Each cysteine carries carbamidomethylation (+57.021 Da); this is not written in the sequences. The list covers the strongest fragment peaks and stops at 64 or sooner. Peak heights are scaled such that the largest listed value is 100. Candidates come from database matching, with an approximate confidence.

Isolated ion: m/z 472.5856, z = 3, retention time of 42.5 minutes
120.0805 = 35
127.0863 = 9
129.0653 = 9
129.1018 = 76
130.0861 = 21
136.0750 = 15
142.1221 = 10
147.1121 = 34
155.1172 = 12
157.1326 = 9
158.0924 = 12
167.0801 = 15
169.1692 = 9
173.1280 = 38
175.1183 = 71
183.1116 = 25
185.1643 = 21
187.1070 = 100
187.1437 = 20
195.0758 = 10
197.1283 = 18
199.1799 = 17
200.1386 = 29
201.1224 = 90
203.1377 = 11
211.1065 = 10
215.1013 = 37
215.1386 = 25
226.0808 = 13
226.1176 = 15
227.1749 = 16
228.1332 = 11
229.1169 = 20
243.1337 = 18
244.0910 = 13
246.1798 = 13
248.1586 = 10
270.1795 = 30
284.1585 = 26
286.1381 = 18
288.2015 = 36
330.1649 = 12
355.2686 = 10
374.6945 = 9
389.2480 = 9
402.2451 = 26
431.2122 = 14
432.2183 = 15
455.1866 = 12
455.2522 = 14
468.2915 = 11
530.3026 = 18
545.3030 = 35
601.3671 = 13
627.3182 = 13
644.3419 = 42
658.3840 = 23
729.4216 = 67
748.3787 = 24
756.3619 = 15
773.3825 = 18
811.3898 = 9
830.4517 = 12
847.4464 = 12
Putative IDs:
1. ITSLEVENQNLR (confidence 99%)
Monoisotopic mass: 1414.7416 Da | Precursor mass error: -4.7 ppm | Bonds covered: 7 of 11 | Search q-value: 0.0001 | From protein: Elongation factor 1-delta (Eef1d, P57776) | Residues: 84-95 | Organism: Mus musculus | Measured neutral mass: 1414.735 Da
Interpreted peaks: [(158.09, "y1-NH3"), (175.12, "y1"), (187.14, "a2"), (197.13, "b2-H2O"), (215.14, "b2"), (284.16, "b3-H2O"), (288.20, "y2"), (330.16, "int. SLE"), (402.25, "y3"), (431.21, "int. TSLE"), (530.30, "y4"), (627.32, "y5-NH3"), (644.34, "y5"), (756.36, "y6-NH3"), (773.38, "y6")]

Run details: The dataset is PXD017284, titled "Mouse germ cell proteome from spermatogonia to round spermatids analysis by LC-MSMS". Origin (species): Mus musculus. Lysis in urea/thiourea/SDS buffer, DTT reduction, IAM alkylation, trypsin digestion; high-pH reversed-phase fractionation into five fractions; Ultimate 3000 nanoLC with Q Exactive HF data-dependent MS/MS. Proteins were digested with trypsin. Mass spectrometer: Q Exactive HF. Fragmentation method: HCD.